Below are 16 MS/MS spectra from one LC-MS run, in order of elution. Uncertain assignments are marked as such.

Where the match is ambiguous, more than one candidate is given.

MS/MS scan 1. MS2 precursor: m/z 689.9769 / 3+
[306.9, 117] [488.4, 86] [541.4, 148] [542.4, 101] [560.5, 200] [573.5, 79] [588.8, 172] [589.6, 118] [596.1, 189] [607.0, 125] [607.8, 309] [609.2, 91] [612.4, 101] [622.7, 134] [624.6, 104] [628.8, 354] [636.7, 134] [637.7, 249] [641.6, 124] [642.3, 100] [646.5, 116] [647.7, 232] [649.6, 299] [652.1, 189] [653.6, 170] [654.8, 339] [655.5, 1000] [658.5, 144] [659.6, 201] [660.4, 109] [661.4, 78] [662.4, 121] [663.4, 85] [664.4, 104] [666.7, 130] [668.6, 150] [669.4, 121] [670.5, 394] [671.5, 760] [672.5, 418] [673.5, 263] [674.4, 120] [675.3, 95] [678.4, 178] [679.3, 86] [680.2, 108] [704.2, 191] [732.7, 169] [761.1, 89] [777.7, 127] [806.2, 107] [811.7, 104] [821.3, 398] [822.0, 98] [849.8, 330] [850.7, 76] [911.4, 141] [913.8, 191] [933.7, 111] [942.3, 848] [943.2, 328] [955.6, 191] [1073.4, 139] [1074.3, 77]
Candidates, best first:
#1 GAGGQSM[Oxidation]SEAPTGDH[Carbamidomethyl]APAPTR (less likely)
#2 GAGGQSM[Oxidation]SEAPTGD[Carbamidomethyl]HAPAPTR (less likely)
Fragment ions (top candidate): y6²⁺ = 306.9, y5 = 541.4, y11²⁺ = 588.8, y6 = 612.4, y12²⁺ = 624.6, y18³⁺ = 628.8, y14²⁺ = 732.7, y15²⁺ or y7 = 806.2, b9 = 821.3, y16²⁺ = 849.8, y17²⁺ = 913.8, y18²⁺ = 942.3

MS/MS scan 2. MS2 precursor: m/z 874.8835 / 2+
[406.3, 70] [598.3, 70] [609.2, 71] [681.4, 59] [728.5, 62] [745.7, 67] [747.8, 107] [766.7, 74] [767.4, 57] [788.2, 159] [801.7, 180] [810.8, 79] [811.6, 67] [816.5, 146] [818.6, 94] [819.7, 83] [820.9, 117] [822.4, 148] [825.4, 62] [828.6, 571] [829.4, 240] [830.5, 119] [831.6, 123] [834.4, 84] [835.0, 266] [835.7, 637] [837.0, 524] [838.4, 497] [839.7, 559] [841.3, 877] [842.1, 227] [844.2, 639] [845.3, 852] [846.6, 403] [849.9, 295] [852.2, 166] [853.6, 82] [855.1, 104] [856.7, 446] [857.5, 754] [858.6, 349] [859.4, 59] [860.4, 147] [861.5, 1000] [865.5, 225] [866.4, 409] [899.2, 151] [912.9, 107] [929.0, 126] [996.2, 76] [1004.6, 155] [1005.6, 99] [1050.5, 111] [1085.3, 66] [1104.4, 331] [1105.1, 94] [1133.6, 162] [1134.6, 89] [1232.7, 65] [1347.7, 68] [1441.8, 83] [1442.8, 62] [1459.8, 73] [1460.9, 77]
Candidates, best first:
#1 C[Carbamidomethyl]KLNVEGEHC[Carbamidomethyl]DVC[Carbamidomethyl]K at M+1 (more likely than not)
Fragment ions: y3 = 406.3, b5-NH3 = 598.3, y5 = 681.4, b7 or b13²⁺ = 801.7, y6 = 818.6, precursor-H2O²⁺ = 865.5, precursor-NH3²⁺ = 866.4, y8 = 1004.6, y8 M+1 = 1005.6, b9-NH3 = 1050.5, y9 = 1133.6, y9 M+1 = 1134.6, y10 = 1232.7, b12 = 1441.8, y12 = 1459.8, y12 M+1 = 1460.9

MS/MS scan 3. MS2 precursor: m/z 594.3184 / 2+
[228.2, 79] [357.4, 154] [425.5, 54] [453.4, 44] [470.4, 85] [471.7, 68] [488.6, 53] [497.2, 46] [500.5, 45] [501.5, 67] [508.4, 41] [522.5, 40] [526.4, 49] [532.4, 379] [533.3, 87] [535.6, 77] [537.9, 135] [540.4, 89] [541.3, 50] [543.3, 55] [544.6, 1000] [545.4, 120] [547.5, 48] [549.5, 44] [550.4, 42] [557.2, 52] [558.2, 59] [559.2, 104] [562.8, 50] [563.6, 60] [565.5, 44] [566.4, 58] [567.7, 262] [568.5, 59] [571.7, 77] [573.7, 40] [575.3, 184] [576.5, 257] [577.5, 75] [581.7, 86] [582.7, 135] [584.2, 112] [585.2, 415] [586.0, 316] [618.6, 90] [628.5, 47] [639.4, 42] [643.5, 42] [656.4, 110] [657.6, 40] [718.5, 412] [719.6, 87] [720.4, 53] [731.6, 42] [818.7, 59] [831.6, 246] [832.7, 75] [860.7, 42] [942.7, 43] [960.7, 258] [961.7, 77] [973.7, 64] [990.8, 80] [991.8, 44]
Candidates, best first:
#1 LNEIE[Carbamidomethyl]GTLNK (more likely than not)
Fragment ions: b2 = 228.2, b3 = 357.4, b4-NH3 = 453.4, b4 = 470.4, y5 = 532.4, y5 M+1 = 533.3, y9²⁺ = 537.9, precursor-H2O²⁺ = 585.2, b5-NH3 = 639.4, b5 = 656.4, b5 M+1 = 657.6, y6 = 718.5, y6 M+1 = 719.6, y7 = 831.6, y7 M+1 = 832.7, y8-H2O = 942.7, y8 = 960.7, y8 M+1 = 961.7

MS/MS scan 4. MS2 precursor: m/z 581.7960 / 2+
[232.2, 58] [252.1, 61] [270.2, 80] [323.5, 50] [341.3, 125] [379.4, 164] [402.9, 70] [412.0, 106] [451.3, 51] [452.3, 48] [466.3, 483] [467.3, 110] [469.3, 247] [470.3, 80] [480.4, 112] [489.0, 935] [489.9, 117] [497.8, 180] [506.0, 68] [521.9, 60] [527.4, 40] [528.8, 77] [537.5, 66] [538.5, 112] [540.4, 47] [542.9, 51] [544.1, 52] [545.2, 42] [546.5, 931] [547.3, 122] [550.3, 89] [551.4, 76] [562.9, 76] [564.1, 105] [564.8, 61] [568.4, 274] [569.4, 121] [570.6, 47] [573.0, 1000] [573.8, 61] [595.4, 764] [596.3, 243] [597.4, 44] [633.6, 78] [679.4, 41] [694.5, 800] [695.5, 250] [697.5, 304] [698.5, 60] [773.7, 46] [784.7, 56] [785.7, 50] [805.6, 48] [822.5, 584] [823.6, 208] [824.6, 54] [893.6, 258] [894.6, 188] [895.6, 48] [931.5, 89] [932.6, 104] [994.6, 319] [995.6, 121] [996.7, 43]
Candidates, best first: unknown

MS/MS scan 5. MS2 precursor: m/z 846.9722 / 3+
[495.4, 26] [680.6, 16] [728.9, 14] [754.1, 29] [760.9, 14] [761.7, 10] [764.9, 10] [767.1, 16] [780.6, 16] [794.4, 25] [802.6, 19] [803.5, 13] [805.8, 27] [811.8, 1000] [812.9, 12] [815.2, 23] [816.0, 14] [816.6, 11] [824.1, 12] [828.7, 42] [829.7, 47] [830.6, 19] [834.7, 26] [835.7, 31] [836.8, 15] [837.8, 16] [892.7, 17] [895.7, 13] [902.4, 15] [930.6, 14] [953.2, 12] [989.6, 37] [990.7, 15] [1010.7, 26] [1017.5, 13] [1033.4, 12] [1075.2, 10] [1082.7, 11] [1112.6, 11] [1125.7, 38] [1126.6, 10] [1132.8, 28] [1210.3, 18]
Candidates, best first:
#1 C[Carbamidomethyl]DTEDDC[Propionamide]GDHSDEPPDC[Carbamidomethyl]PEFK (less likely)
Fragment ions: y8²⁺ = 495.4, y8 = 989.6, y8 M+1 = 990.7, b17²⁺ = 1010.7, y19²⁺ = 1132.8

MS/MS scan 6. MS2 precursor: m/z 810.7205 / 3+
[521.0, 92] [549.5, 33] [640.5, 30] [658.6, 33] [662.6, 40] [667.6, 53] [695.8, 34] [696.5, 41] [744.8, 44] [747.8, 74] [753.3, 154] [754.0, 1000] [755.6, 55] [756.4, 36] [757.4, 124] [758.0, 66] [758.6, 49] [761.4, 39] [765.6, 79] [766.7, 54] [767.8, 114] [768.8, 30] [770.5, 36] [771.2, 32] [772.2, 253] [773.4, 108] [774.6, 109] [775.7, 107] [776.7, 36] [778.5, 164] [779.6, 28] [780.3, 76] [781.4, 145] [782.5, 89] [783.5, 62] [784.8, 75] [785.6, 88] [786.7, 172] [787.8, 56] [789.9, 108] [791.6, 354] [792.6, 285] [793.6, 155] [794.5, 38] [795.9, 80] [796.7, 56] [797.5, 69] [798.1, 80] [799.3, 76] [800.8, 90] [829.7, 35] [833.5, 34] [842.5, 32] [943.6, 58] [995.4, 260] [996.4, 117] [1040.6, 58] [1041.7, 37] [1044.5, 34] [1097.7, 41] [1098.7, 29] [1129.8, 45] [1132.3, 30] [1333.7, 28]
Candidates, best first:
#1 GDP[Oxidation]GVGERGPP[Oxidation]GPQGPP[Oxidation]GPP[Oxidation]GPSFR (less likely)
Fragment ions: y10²⁺ = 521.0, b15²⁺ = 695.8, y24³⁺ or b17-H2O²⁺ = 791.6, y16²⁺ = 795.9, b17²⁺ = 800.8, y9 = 943.6, y20²⁺ = 995.4, y10 = 1040.6, y10 M+1 = 1041.7, y11 = 1097.7, y11 M+1 = 1098.7, y23²⁺ = 1129.8, b14 = 1333.7

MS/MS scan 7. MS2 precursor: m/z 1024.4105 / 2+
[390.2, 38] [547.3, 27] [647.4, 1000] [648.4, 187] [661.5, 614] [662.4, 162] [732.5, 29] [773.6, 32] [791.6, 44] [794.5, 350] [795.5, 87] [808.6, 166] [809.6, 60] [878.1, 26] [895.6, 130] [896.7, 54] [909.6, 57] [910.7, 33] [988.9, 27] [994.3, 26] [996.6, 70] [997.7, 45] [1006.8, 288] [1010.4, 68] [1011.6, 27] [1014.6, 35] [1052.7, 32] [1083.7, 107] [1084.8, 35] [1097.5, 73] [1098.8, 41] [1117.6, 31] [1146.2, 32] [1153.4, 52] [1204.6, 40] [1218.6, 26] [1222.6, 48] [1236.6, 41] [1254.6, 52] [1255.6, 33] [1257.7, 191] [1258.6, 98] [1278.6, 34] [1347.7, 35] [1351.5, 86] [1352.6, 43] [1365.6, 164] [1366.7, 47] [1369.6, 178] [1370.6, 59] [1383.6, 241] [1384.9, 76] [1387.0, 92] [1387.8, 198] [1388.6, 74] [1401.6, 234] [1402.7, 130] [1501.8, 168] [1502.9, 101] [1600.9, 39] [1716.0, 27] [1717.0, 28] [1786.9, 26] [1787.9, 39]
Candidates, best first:
#1 TC[Carbamidomethyl]ADVDEC[Propionamide]STTFPC[Carbamidomethyl]SQR (highly likely)
Modifications: carbamidomethylation on C2, propionamide on C8 and carbamidomethylation on C14
Calculated monoisotopic mass: 2046.8081 Da
Bond coverage: 11 of 16
Organism: Homo sapiens
Fragment ions: y3 = 390.2, b5 = 547.3, y5 = 647.4, y5 M+1 = 648.4, b6 = 662.4, b7 = 791.6, y6 = 794.5, y6 M+1 = 795.5, y7 = 895.6, y7 M+1 = 896.7, y8 = 996.6, y8 M+1 = 997.7, y9 = 1083.7, y9 M+1 = 1084.8, b10 = 1153.4, b11-H2O = 1236.6, b11 = 1254.6, b11 M+1 = 1255.6, y10 = 1257.7, y10 M+1 = 1258.6, y11-NH3 = 1369.6, y11-NH3 M+1 = 1370.6, b12-H2O = 1383.6, b12 = 1401.6, b12 M+1 = 1402.7, y12 = 1501.8, y12 M+1 = 1502.9, y13 = 1600.9, y15 = 1786.9

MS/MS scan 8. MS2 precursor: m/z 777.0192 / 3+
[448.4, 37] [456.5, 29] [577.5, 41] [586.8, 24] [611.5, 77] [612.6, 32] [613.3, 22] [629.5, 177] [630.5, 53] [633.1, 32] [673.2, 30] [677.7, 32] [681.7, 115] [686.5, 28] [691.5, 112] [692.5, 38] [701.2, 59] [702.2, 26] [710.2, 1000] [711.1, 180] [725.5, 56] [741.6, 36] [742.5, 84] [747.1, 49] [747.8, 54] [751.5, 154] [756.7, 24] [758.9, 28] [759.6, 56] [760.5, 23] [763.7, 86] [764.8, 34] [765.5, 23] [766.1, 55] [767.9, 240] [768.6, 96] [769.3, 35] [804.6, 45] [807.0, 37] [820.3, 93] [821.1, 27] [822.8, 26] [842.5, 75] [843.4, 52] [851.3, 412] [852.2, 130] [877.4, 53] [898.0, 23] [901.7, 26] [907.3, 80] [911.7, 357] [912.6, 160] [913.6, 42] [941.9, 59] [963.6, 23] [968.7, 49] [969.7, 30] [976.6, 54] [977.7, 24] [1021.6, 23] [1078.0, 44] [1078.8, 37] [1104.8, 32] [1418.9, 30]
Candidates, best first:
#1 SGFHTVPGQPGC[Carbamidomethyl]QD[Carbamidomethyl]INEC[Carbamidomethyl]LR (highly likely)
Modifications: carbamidomethylation on C12, carbamidomethylation on D14 and carbamidomethylation on C18
Calculated monoisotopic mass: 2328.0375 Da
Bond coverage: 9 of 19
Organism: Homo sapiens
Fragment ions: y3 = 448.4, y4 = 577.5, b6-H2O = 611.5, b6-H2O M+1 = 612.6, b6 = 629.5, b6 M+1 = 630.5, y5 = 691.5, y5 M+1 = 692.5, y11²⁺ = 710.2, b14²⁺ = 763.7, y6 = 804.6, b15²⁺ = 820.3, y14²⁺ = 851.3, b9 = 911.7, b9 M+1 = 912.6, y7 = 976.6, y7 M+1 = 977.7, b18²⁺ = 1021.6, y8 = 1104.8, y11 = 1418.9

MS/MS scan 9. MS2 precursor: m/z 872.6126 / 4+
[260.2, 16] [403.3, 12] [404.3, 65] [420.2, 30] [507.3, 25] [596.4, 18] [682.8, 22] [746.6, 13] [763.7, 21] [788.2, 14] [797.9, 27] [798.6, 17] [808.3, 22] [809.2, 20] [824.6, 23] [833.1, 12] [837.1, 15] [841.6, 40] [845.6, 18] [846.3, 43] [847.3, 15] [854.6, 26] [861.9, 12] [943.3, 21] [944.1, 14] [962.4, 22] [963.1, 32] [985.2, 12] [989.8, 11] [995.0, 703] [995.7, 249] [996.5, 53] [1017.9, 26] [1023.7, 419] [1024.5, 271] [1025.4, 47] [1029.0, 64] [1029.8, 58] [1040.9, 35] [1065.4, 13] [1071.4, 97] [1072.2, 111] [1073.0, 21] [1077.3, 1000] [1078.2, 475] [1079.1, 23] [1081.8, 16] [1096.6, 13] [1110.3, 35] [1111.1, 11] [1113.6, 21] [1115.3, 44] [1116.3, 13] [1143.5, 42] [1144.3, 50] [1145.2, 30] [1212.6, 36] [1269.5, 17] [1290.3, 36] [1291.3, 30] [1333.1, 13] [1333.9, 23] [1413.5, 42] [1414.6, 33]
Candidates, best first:
#1 C[Carbamidomethyl]VC[Carbamidomethyl]SPGYQLH[Carbamidomethyl]PSQAYC[Carbamidomethyl]TDDNEC[Carbamidomethyl]LRDPC[Carbamidomethyl]K (less likely)
#2 C[Carbamidomethyl]VC[Carbamidomethyl]SPGYQLHPSQAYC[Carbamidomethyl]TD[Carbamidomethyl]DNEC[Carbamidomethyl]LRDPC[Carbamidomethyl]K (less likely)
#3 C[Carbamidomethyl]VC[Carbamidomethyl]SPGYQLHPSQAYC[Carbamidomethyl]TDD[Carbamidomethyl]NEC[Carbamidomethyl]LRDPC[Carbamidomethyl]K (less likely)
#4 C[Carbamidomethyl]VC[Carbamidomethyl]SPGYQLHPSQAYC[Carbamidomethyl]TDDNEC[Carbamidomethyl]LRD[Carbamidomethyl]PC[Carbamidomethyl]K (less likely)
Fragment ions (top candidate): y3 = 404.3, b3 = 420.2, b4 = 507.3, y22³⁺ = 943.3, y8 = 1077.3, y8 M+1 = 1078.2, y18²⁺ = 1115.3

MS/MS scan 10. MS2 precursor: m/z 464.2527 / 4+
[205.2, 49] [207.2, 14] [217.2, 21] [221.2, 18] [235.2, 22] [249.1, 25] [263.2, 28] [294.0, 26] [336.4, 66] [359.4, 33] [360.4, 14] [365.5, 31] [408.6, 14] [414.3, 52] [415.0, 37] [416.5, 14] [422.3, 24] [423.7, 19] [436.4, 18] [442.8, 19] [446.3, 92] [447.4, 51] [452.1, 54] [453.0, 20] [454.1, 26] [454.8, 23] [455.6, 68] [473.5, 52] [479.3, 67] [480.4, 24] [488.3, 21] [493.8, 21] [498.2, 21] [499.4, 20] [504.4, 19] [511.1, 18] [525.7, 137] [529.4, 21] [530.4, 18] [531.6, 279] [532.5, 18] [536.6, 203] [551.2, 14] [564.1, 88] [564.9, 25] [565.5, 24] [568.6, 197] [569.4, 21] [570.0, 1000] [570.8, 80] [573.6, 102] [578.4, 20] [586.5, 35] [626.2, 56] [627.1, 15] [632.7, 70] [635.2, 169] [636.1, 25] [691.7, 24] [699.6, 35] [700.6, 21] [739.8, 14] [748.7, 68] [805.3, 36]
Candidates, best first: unassigned

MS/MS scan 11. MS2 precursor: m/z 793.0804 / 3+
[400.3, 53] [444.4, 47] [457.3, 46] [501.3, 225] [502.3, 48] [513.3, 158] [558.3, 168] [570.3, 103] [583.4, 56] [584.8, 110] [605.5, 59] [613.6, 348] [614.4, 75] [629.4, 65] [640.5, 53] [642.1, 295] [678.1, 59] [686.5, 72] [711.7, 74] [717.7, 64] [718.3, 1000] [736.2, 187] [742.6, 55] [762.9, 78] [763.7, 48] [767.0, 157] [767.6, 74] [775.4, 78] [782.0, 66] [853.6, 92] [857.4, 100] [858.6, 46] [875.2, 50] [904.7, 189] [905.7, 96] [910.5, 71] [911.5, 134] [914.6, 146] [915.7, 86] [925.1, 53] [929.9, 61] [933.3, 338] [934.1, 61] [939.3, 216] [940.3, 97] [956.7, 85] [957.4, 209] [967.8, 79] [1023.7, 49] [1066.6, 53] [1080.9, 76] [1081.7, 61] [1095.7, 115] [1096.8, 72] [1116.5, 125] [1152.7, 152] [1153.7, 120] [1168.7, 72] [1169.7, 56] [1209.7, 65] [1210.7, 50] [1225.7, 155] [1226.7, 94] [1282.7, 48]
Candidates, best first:
#1 IKGD[Carbamidomethyl]VPSVGLEGPDVDLQGPEAK (about even)
#2 [Carbamidomethyl]-IKGDVPSVGLEGPDVDLQGPEAK (less likely)
#3 IK[Carbamidomethyl]GDVPSVGLEGPDVDLQGPEAK (less likely)
Fragment ions (top candidate): y4 = 444.4, y5 = 501.3, y5 M+1 = 502.3, b5 = 570.3, y11²⁺ = 584.8, b12²⁺ = 605.5, y12²⁺ = 613.6, y6 = 629.4, y13²⁺ = 678.1, y7 = 742.6, y15²⁺ = 762.9, b8 = 853.6, y8 = 857.4, y8 M+1 = 858.6, b17²⁺ = 875.2, y18²⁺ = 904.7, b9 = 910.5, b18²⁺ = 939.3, b19²⁺ = 967.8, b10 = 1023.7, b22²⁺ = 1116.5, b11 = 1152.7, b11 M+1 = 1153.7, y11 = 1168.7, y11 M+1 = 1169.7, b12 = 1209.7, b12 M+1 = 1210.7, y12 = 1225.7, y12 M+1 = 1226.7

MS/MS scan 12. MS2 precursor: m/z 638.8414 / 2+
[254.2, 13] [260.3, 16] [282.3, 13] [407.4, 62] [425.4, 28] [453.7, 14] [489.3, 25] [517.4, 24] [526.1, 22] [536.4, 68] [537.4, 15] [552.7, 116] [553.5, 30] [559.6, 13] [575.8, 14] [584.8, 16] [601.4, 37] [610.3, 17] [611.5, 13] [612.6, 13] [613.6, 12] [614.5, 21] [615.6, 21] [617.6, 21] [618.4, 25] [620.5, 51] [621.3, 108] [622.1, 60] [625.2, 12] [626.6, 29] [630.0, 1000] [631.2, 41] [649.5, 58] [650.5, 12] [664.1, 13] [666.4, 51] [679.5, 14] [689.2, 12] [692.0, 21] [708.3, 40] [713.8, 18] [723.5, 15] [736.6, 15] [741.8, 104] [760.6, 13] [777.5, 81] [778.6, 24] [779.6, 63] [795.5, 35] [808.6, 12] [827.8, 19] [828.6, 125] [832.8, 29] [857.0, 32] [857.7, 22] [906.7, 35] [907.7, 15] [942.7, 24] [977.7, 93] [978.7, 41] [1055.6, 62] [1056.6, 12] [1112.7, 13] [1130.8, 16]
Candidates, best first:
#1 E[Carbamidomethyl]LAEQLEFIK (about even)
#2 [Carbamidomethyl]-ELAEQLEFIK (less likely)
Fragment ions (top candidate): y2 = 260.3, y3 = 407.4, y8²⁺ = 489.3, y4 = 536.4, y4 M+1 = 537.4, precursor-H2O²⁺ = 630.0, y5 = 649.5, y5 M+1 = 650.5, y6 = 777.5, y6 M+1 = 778.6, y7 = 906.7, y7 M+1 = 907.7, y8 = 977.7, y8 M+1 = 978.7

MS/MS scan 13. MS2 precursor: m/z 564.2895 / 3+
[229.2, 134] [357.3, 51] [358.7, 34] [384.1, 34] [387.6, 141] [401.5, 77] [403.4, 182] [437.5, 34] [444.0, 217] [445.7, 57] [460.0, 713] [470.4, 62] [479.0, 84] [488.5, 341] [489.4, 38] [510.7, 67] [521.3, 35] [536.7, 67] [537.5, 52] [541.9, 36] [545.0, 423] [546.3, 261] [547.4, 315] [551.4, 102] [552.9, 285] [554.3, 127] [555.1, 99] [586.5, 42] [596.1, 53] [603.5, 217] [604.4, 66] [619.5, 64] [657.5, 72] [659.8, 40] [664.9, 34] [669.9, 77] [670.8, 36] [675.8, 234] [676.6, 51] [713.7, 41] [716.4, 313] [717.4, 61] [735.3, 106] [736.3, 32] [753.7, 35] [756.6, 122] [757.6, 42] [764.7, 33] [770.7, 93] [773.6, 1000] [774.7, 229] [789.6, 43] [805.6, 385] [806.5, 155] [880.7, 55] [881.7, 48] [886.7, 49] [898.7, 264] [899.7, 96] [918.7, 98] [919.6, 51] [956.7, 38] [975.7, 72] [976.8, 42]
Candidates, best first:
#1 RE[Carbamidomethyl]EFWLGLDNLNK (less likely)
#2 REE[Carbamidomethyl]FWLGLDNLNK (less likely)
#3 [Carbamidomethyl]-REEFWLGLDNLNK (less likely)
Fragment ions (top candidate): y3-NH3 = 357.3, y7²⁺ = 387.6, b5²⁺ = 403.4, y8²⁺ = 444.0, b6²⁺ = 460.0, y4-H2O = 470.4, y4 or b7²⁺ = 488.5, b8²⁺ = 545.0, y5 = 603.5, y5 M+1 = 604.4, b4 = 619.5, y7-NH3 = 756.6, y7-NH3 M+1 = 757.6, y7 = 773.6, y7 M+1 = 774.7, b5 = 805.6, b5 M+1 = 806.5, y8 = 886.7, b6 = 918.7, b6 M+1 = 919.6, b7 = 975.7, b7 M+1 = 976.8

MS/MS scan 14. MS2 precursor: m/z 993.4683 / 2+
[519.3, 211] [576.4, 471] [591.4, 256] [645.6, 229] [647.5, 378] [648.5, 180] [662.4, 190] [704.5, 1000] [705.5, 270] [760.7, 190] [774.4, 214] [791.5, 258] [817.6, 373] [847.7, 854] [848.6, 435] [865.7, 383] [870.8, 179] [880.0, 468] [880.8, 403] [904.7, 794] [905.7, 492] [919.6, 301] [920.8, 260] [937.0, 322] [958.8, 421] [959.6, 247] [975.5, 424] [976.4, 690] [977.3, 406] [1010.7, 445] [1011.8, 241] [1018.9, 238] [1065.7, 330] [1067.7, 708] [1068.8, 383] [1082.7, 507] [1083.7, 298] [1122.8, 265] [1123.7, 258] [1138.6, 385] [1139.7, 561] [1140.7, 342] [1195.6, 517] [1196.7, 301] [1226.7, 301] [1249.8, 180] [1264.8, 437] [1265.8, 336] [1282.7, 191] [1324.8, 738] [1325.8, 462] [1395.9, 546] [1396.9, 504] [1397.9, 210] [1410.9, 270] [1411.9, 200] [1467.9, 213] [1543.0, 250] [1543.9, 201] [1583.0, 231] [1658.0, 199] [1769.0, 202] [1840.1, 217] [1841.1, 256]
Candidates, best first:
#1 NLTDFAEQYSIQD[Carbamidomethyl]WAK (more likely than not)
Fragment ions: y4 = 576.4, b5 = 591.4, b6 = 662.4, y5 = 704.5, y5 M+1 = 705.5, b7-NH3 = 774.4, b7 = 791.5, y6 = 817.6, y14²⁺ = 880.0, y7 = 904.7, y7 M+1 = 905.7, b8 = 919.6, y8 = 1067.7, y8 M+1 = 1068.8, b9 = 1082.7, b9 M+1 = 1083.7, y9 = 1195.6, y9 M+1 = 1196.7, b11-H2O = 1264.8, b11-H2O M+1 = 1265.8, b11 = 1282.7, y10 = 1324.8, y10 M+1 = 1325.8, y11 = 1395.9, y11 M+1 = 1396.9, b12 = 1410.9, b12 M+1 = 1411.9, y12 = 1543.0, y12 M+1 = 1543.9, b13 = 1583.0, y13 = 1658.0, b14 = 1769.0

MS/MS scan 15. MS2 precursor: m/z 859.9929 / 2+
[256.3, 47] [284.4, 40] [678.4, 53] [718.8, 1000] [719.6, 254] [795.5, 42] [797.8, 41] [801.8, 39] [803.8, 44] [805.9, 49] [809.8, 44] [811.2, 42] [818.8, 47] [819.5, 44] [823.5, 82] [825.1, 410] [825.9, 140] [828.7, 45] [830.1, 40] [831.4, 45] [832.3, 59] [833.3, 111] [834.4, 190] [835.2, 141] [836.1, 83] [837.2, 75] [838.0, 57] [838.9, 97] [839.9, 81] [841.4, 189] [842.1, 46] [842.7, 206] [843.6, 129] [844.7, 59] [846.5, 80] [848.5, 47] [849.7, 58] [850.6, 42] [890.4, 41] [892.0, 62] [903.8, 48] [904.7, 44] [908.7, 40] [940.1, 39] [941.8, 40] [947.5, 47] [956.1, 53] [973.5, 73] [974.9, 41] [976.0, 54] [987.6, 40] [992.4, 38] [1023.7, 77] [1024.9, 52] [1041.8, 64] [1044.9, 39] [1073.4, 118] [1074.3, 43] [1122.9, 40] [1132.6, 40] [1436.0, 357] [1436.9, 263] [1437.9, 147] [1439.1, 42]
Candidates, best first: no confident match

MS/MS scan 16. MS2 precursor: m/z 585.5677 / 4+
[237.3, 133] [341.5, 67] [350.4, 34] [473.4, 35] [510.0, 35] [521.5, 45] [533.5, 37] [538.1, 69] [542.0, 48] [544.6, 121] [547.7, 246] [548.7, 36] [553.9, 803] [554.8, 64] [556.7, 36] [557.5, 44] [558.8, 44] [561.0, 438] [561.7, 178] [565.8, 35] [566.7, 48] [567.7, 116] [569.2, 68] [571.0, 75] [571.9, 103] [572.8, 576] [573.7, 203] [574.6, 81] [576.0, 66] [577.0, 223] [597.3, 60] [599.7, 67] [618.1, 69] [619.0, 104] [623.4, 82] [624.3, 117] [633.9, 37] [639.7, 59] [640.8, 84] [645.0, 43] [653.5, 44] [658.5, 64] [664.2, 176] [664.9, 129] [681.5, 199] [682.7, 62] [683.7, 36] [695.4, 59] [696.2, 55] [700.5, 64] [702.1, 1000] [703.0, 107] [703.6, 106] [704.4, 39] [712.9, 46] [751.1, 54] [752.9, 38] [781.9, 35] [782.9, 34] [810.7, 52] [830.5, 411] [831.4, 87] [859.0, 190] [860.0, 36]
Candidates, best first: none found

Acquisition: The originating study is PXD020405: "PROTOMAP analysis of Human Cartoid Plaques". Species: Homo sapiens. Sample details: material: carotid atherosclerotic plaque tissue; clinical group: carotid atherosclerosis; method: SDS-PAGE in-gel tryptic digest, label-free LC-MS/MS; fraction: gel band 1. The proteins underwent trypsin digestion. Fragmentation was carried out by CID. The fragment scans are low resolution (about ±0.5 m/z).